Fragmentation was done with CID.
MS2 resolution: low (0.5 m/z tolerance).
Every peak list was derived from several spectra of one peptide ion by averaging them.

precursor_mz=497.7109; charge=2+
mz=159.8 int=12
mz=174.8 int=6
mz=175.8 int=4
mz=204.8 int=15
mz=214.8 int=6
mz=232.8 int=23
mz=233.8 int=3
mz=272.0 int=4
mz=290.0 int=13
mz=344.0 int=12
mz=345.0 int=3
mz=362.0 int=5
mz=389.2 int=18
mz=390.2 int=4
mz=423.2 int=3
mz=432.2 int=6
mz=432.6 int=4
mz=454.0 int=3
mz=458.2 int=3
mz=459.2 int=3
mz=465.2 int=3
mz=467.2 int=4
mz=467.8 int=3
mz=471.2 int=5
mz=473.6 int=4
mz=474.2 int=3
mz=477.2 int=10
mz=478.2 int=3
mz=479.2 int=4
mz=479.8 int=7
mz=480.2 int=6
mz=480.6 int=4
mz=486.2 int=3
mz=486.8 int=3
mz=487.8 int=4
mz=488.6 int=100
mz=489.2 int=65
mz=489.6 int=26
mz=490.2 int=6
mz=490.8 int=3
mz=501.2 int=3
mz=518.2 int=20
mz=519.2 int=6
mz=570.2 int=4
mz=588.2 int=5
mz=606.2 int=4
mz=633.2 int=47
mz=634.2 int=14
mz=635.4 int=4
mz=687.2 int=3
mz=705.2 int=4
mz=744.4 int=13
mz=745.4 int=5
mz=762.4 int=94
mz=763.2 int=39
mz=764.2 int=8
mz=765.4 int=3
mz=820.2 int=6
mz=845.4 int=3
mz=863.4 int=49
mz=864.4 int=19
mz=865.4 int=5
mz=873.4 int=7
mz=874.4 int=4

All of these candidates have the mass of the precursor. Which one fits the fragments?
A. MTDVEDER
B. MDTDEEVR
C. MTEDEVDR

Best fit: C
The number of matched b and y ions is 6 for A, 4 for B and 14 for C.

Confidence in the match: 0.99
Annotation:
prec-H2O++	488.6
y6+	762.4
y7+	863.4
y5+	633.2
b2+	232.8
y4+	518.2
y7+ iso1	864.4
y3+	389.2
a2+	204.8
y5+ iso1	634.2
y2+	290.0
y6-H2O+	744.4
b3-H2O+	344.0
b4+	477.2
y4+ iso1	519.2
b7+	820.2
y6-H2O+ iso1	745.4
b3+	362.0
b5-H2O+	588.2
y3+ iso1	390.2
b5+	606.2
b6+	705.2
b6-H2O+	687.2
y4-NH3+	501.2
b4+ iso1	478.2
y7-H2O+	845.4